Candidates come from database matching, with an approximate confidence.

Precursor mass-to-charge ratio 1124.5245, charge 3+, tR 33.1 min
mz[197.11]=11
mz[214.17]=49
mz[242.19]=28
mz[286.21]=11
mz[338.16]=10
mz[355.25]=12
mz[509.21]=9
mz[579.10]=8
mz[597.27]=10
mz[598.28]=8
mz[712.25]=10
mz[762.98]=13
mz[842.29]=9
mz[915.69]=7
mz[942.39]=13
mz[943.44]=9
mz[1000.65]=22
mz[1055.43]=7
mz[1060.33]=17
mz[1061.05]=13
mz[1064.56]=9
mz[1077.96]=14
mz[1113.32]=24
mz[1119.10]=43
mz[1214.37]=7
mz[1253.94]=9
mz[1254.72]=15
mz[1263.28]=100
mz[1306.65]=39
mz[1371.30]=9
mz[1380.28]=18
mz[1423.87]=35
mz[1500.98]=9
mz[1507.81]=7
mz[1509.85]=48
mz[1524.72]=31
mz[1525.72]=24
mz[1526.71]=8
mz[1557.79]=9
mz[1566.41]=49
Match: QILGDSFSPGSEGNASGKDPNEEITENHNSLK (confidence 90%)
Theoretical neutral mass: 3370.5549 Da
Bonds covered: 10 of 31
From protein: Microtubule-associated protein 9 (MAP9, Q49MG5)
Species: Homo sapiens
Precursor neutral mass: 3370.552 Da
Residues the ladder does not order: Q1-I2, G4-S8, G10-E12, G13-D19, P20-E23, T25-E26, H28-K32
Fragment matches:
ion	m/z
a2	214.17
b2	242.19
b3-NH3	338.16
b3	355.25
b5-H2O	509.21
b6-NH3	597.27
y5	598.28
y6	712.25
y13^2	762.98
y24^3	842.29
b19-H2O^2	915.69
y8	942.39
y8 M+1	943.44
y9	1055.43
y20^2	1077.96
y23^2	1214.37
y13-NH3	1507.81
y13	1524.72
y13 M+1	1525.72

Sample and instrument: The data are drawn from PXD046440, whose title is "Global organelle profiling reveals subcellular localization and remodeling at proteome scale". The study's record names Homo sapiens and Human coronavirus OC43. Sample conditions: strain: HEK293; material: cells. Proteins were cut into peptides with trypsin. The measurements used Orbitrap Fusion Lumos as the mass spectrometer and HCD for fragmentation. Expect fragment mass errors of up to 0.5 m/z.